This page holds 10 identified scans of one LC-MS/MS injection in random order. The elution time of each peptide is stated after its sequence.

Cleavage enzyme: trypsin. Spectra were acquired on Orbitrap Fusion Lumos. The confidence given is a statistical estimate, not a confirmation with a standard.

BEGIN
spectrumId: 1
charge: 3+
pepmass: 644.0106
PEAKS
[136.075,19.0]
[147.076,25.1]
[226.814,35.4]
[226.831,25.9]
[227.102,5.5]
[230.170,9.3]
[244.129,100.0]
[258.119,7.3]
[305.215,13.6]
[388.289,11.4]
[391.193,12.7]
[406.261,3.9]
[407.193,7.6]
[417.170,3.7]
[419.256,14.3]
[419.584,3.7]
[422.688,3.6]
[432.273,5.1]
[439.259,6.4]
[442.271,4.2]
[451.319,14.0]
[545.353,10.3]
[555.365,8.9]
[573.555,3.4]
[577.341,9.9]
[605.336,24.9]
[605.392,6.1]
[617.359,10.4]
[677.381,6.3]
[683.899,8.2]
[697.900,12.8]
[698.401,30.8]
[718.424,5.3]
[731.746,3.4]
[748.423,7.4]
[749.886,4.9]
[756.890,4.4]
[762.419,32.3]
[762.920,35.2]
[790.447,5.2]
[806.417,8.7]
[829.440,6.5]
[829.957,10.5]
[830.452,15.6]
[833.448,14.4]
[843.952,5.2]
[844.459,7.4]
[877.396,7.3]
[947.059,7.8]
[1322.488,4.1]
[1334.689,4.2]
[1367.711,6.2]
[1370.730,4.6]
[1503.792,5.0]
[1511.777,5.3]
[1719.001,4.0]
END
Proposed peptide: (+304.21)-NWIDK(+304.21)EEYPQ
Chance of being right: 0.99
Other contenders: none found
Marked peaks: immonium Y (136.075) | y1 (147.076) | y2-NH3 (227.102) | y2 (244.129) | cleaved tag (305.215) | y3 (407.193) | b1 (419.256) | a2 (577.341) | b2 (605.336) | DK(+304.21)E internal (677.381) | b6 2+ (697.900) | b3 (718.424) | b7 2+ (762.419) | b7 2+ 13C (762.920) | DK(+304.21)EE internal (806.417) | b4 (833.448) | b8 2+ (843.952) | b8 2+ 13C (844.459) | y9 (1511.777)
RT (min): 65.0

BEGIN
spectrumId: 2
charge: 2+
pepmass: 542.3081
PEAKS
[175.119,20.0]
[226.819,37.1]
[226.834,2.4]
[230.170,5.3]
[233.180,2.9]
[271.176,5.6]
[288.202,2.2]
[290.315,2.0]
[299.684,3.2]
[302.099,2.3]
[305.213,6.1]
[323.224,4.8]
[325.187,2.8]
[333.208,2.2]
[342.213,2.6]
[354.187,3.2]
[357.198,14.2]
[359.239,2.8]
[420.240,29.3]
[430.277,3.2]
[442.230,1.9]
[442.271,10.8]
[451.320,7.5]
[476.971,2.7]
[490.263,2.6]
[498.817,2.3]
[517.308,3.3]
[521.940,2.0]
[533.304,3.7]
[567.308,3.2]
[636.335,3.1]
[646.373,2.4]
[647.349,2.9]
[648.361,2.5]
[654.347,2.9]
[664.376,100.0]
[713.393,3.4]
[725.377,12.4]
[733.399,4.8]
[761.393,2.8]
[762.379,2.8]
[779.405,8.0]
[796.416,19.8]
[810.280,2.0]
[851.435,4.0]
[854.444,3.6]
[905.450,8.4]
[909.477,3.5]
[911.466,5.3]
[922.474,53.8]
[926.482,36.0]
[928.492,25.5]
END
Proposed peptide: (+304.21)-N(+0.98)FSAALR
Chance of being right: 0.99
Other contenders: none found
Marked peaks: y1 (175.119) | y2-NH3 (271.176) | y2 (288.202) | cleaved tag (305.213) | y3-NH3 (342.213) | y3 (359.239) | b1 (420.240) | y4 (430.277) | y5 (517.308) | parent-H2O 2+ (533.304) | b2 (567.308) | b3-H2O (636.335) | y6-NH3 (647.349) | b3 (654.347) | y6 (664.376) | b4 (725.377) | b5 (796.416)
RT (min): 61.0

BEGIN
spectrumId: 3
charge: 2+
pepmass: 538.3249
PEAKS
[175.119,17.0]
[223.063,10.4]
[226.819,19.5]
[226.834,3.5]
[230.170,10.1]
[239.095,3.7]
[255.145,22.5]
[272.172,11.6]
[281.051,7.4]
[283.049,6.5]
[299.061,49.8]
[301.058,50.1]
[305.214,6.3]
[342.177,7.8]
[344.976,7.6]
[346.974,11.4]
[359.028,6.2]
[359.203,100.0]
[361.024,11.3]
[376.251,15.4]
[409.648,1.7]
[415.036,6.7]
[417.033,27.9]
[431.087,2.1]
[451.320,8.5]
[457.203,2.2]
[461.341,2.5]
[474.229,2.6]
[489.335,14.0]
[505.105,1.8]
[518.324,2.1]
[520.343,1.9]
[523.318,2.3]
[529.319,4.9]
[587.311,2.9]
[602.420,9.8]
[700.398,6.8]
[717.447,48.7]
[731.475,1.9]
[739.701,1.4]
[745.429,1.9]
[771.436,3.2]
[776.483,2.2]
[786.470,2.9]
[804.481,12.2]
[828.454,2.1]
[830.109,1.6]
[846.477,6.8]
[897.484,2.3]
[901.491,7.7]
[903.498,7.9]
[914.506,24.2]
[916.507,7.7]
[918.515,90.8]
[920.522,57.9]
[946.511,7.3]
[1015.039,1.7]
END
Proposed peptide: (+304.21)-ALLDSPR
Chance of being right: 0.99
Other contenders: none found
Marked peaks: y1 (175.119) | y2-NH3 (255.145) | y2 (272.172) | cleaved tag (305.214) | y3-NH3 (342.177) | y3 (359.203) | b1 (376.251) | y4-NH3 (457.203) | a2 (461.341) | y4 (474.229) | b2 (489.335) | parent-H2O 2+ (529.319) | y5 (587.311) | b3 (602.420) | y6 (700.398) | b4 (717.447) | a5 (776.483) | b5-H2O (786.470) | b5 (804.481)
RT (min): 51.1

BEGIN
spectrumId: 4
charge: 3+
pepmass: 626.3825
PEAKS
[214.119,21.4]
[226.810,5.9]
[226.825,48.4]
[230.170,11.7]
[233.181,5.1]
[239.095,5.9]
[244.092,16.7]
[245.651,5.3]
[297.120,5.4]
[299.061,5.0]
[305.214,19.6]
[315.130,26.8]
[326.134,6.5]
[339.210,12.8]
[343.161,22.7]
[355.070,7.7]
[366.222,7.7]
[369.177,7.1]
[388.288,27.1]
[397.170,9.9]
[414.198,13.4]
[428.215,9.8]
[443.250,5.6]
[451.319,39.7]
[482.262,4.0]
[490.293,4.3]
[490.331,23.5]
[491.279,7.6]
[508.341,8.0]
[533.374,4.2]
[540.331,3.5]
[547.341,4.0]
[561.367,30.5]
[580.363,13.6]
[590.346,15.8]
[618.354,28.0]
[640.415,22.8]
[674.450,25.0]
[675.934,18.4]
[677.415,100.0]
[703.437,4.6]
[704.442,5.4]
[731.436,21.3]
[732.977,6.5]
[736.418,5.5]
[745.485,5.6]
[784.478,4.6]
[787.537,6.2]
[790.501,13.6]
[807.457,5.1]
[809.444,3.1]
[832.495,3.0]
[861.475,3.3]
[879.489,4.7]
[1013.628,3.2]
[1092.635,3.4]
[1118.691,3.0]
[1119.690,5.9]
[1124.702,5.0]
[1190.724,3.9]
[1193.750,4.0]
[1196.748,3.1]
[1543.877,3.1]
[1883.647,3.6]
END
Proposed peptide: VNEALAGK(+304.21)LPEK(+304.21)
Chance of being right: 0.99
Other contenders: none found
Marked peaks: b2 (214.119) | NEA-H2O internal (297.120) | cleaved tag (305.214) | NEA internal (315.130) | b3-NH3 (326.134) | y3 2+ (339.210) | b3 (343.161) | b4-NH3 (397.170) | b4 (414.198) | NEAL internal (428.215) | y1 (451.319) | AGK(+304.21) internal (561.367) | y2 (580.363) | y6 2+ (640.415) | LAGK(+304.21) internal (674.450) | y7 2+ (675.934) | y3 (677.415) | y4 (790.501)
RT (min): 56.4

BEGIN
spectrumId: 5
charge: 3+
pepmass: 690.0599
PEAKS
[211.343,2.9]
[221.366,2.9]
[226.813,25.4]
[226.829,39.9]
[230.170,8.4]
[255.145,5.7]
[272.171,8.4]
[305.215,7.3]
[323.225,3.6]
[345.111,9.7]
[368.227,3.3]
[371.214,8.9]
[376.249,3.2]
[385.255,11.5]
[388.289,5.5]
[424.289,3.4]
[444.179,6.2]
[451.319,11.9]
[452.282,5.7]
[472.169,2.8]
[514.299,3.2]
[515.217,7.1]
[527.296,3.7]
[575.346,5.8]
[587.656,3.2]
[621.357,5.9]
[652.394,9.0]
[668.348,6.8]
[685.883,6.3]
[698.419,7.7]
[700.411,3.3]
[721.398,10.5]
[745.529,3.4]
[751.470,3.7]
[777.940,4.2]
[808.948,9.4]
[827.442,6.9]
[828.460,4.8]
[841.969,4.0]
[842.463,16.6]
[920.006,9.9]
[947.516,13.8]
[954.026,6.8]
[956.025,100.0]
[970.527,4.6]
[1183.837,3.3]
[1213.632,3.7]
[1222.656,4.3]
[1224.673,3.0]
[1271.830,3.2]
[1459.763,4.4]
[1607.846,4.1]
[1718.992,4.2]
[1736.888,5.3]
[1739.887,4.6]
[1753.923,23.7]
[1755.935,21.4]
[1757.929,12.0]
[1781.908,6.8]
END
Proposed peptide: (+304.21)-FGGNEK(+304.21)Q(+0.98)ALELPR
Chance of being right: 0.90
Other contenders: (+304.21)-FGGN(+0.98)EK(+304.21)QALELPR, 0.05
Marked peaks, taking the likeliest candidate: y2-NH3 (255.145) | y2 (272.171) | cleaved tag (305.215) | y3-NH3 (368.227) | y3 (385.255) | a1 (424.289) | b1 (452.282) | y4 (514.299) | b6 2+ (621.357) | b7 2+ (685.883) | y6 (698.419) | b8 2+ (721.398) | b9 2+ (777.940) | y12 2+ (808.948) | b10 2+ (842.463)
RT (min): 65.8

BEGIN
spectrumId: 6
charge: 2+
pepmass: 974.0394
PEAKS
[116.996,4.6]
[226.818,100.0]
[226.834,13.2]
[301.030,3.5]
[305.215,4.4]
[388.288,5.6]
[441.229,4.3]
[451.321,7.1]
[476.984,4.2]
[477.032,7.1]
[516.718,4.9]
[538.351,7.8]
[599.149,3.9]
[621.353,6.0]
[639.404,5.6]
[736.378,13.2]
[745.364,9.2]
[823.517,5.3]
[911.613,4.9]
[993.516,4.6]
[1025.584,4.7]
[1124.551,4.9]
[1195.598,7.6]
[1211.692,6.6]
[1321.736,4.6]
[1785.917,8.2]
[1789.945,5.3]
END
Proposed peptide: (+304.21)-SQTN(+0.98)SVAMAITSK(+304.21)
Chance of being right: 0.98
Other contenders: none found
Marked peaks: cleaved tag (305.215) | y1 (451.321) | y2 (538.351) | b3 (621.353) | y3 (639.404) | b4 (736.378) | y5 (823.517) | b7 (993.516) | y7 (1025.584) | b8 (1124.551) | b9 (1195.598) | y9 (1211.692)
RT (min): 61.0

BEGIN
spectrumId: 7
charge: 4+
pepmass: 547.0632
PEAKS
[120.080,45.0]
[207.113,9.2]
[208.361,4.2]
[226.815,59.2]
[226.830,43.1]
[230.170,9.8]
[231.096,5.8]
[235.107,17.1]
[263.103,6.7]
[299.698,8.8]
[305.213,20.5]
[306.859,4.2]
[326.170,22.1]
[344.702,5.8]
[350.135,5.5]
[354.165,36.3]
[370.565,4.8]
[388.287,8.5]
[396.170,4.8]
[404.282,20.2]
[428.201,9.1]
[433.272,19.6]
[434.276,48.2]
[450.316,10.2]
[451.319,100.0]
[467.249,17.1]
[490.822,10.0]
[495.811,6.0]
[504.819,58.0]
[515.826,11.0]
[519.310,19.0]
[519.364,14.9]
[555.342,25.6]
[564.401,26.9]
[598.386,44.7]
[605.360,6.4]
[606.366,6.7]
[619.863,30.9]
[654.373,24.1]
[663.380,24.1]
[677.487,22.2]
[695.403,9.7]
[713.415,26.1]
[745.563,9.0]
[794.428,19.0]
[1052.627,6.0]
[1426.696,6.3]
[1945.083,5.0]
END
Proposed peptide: (+304.21)-VN(+0.98)GK(+304.21)TESFDFK(+304.21)
Chance of being right: 0.99
Other contenders: none found
Marked peaks: immonium F (120.080) | SF-CO internal (207.113) | TE internal (231.096) | SF internal (235.107) | FD internal (263.103) | y2 2+ (299.698) | cleaved tag (305.213) | SFD internal (350.135) | b1 (404.282) | y1 (451.319) | b4-H2O 2+ (495.811) | b4 2+ (504.819) | b2 (519.310) | b5 2+ (555.342) | y2 (598.386) | N(+0.98)GK(+304.21) internal (605.360) | b6 2+ (619.863) | b7-H2O 2+ (654.373) | b7 2+ (663.380) | y3-H2O (695.403) | y3 (713.415) | b9 2+ (794.428)
RT (min): 66.0

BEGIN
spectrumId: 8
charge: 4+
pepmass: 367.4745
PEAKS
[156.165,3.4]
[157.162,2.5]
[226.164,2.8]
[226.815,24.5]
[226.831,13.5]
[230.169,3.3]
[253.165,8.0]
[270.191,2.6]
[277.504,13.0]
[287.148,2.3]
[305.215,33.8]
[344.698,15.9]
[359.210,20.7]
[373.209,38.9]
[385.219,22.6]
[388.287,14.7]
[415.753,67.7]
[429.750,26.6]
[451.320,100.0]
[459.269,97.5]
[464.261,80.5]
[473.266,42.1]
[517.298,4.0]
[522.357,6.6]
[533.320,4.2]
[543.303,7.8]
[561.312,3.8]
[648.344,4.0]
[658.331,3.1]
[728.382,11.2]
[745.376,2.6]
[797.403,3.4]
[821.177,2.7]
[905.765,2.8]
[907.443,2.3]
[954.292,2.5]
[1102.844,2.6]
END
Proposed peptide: IRDFRGLSAK(+304.21)
Chance of being right: 0.99
Other contenders: none found
Marked peaks: y1 2+ (226.164) | b2-NH3 (253.165) | b2 (270.191) | cleaved tag (305.215) | b5 2+ (344.698) | b6 2+ (373.209) | b3 (385.219) | b7 2+ (429.750) | y1 (451.320) | b8-H2O 2+ (464.261) | b8 2+ (473.266) | y2 (522.357) | y7-NH3 2+ (533.320) | b6-NH3 (728.382)
RT (min): 43.2

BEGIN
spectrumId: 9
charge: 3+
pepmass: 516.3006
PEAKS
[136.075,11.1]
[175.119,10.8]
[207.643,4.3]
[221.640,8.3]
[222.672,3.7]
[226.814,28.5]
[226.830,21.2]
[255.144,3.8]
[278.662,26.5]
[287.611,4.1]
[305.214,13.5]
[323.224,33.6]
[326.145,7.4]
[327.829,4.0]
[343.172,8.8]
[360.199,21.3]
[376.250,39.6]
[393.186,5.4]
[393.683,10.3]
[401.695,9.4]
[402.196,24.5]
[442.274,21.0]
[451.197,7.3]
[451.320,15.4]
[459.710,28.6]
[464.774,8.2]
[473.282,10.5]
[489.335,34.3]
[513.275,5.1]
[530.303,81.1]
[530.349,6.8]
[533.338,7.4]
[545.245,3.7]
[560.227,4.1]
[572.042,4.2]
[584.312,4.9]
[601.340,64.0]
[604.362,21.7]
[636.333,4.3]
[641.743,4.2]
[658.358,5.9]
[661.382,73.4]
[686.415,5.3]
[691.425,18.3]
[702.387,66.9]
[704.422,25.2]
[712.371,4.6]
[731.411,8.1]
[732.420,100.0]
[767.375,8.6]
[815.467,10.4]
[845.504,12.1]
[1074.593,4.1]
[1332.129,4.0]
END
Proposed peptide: (+304.21)-AIN(+0.98)GALTAGLGQR
Chance of being right: 0.99
Other contenders: none found
Marked peaks: y1 (175.119) | cleaved tag (305.214) | y3-NH3 (343.172) | y3 (360.199) | b1 (376.250) | y4 (473.282) | b2 (489.335) | y5-NH3 (513.275) | y5 (530.303) | y6-NH3 (584.312) | y6 (601.340) | b3 (604.362) | b4 (661.382) | y7 (702.387) | a5 (704.422) | b5 (732.420) | y8 (815.467) | b6 (845.504)
RT (min): 62.7

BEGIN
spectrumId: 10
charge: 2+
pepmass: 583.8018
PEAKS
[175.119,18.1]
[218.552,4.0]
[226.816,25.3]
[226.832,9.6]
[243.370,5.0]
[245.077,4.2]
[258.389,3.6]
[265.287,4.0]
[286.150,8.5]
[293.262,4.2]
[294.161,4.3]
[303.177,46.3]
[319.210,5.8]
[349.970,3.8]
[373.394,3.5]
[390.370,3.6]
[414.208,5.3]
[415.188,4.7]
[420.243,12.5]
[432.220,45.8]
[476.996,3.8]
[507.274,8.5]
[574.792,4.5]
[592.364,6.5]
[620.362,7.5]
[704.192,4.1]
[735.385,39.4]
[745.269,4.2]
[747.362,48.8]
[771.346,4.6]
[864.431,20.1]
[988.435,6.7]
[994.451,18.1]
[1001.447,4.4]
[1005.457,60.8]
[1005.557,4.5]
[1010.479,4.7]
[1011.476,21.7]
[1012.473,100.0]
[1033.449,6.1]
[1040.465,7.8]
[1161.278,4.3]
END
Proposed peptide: (+304.21)-DSLDEQR
Chance of being right: 0.99
Other contenders: none found
Marked peaks: y1 (175.119) | DE internal (245.077) | y2-NH3 (286.150) | y2 (303.177) | y3-H2O (414.208) | b1 (420.243) | y3 (432.220) | b2 (507.274) | parent-H2O 2+ (574.792) | a3 (592.364) | b3 (620.362) | b4 (735.385) | y6 (747.362) | b5 (864.431)
RT (min): 31.1